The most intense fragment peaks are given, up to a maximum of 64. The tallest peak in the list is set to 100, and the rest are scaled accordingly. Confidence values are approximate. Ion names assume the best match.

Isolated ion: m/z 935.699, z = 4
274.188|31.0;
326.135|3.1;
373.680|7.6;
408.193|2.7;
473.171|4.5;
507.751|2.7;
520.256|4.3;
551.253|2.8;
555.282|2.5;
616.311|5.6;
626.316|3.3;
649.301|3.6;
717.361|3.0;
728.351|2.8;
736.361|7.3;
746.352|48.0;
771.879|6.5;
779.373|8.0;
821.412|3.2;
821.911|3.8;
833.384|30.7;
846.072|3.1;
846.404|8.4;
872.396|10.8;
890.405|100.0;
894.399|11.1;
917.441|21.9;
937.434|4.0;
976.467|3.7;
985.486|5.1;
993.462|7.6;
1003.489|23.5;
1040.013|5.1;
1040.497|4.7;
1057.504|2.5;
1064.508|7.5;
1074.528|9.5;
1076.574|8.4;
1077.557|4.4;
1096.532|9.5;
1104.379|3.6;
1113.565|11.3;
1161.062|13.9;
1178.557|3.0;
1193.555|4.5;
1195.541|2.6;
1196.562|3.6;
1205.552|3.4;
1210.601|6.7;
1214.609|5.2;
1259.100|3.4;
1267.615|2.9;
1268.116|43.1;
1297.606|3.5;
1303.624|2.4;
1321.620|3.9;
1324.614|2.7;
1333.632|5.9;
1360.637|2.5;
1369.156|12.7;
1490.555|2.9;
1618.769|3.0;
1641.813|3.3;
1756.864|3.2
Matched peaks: y2 +VR at 274.188; y4 +MD at 520.256; y5 +E at 649.301; y6 +P at 746.352; y6 2+ at 373.680; y7 +S at 833.384; y8 +G at 890.405; y9 +L at 1003.489; y10 +A at 1074.528; b5 at 616.311; b6 +T at 717.361; b7 +E at 846.404; b8 +A at 917.441; b9 2+ +P at 507.751; b10 +V at 1113.565; b11 +T at 1214.609; b13 2+ +QE at 736.361; b14 2+ +A at 771.879; b15 +V at 1641.813; b15 2+ at 821.412; b16 +N[Deamidated] at 1756.864; b21 2+ at 1096.532; b22 2+ +E at 1161.062; b23 2+ +V at 1210.601; b24 2+ +D at 1268.116; b25 2+ +M at 1333.632; b26 2+ +A at 1369.156; y7-H2O 2+ at 408.193; y8-H2O at 872.396; y9-H2O at 985.486; y10-NH3 at 1057.504; b24-H2O 2+ at 1259.100; b25-H2O 2+ at 1324.614; b26-NH3 2+ at 1360.637; internal PEMD at 473.171; internal PVTQE at 555.282; internal PVTQEA at 626.316; b15 2+ iso1 at 821.911
First choice: KEMQVTEAPVTQEAVN[Deamidated]GHGALEVDMALGSPEMDVR (prob. 0.99)
Theoretical neutral mass: 3738.7539 Da; Explained intensity: 80%; Protein match: DNA-directed RNA polymerase I subunit RPA34 (POLR1G, O15446); Protein positions: 177-211; Measured neutral mass: 3738.767 Da

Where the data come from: Derived from Homo sapiens. Recorded for this sample: treatment: SP1 motif DNA; method: label-free; digestion: trypsin and LysC. For digestion, trypsin was used. The fragments were produced by HCD.